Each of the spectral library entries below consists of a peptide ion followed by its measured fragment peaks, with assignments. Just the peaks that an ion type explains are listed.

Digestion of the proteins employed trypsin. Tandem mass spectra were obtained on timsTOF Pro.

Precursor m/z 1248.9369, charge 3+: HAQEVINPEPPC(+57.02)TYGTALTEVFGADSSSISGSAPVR
371.236 12.65 (y3), 442.272 5.31 (y4), 529.309 1.94 (y5), 565.272 2.00 (b5), 586.330 10.84 (y6)
673.361 16.54 (y7), 678.354 15.52 (b6), 786.446 4.80 (y8), 792.398 9.61 (b7), 833.399 1.63 (y17++)
873.479 9.85 (y9), 960.506 1.89 (y10), 1018.493 17.46 (b9), 1105.022 3.79 (b20++), 1162.567 3.51 (y12)
1233.609 4.93 (y13), 1290.627 2.65 (y14), 1436.660 5.94 (b27++), 1437.703 7.79 (y15), 1978.920 7.70 (b18)
2209.025 7.04 (b20), 2290.054 2.84 (b21-H2O), 2308.080 26.12 (b21), 2455.156 15.10 (b22), 2727.292 17.88 (y27)
3072.414 6.07 (b29), 3744.757 100.00 (precursor)
Posterior probability: 0.99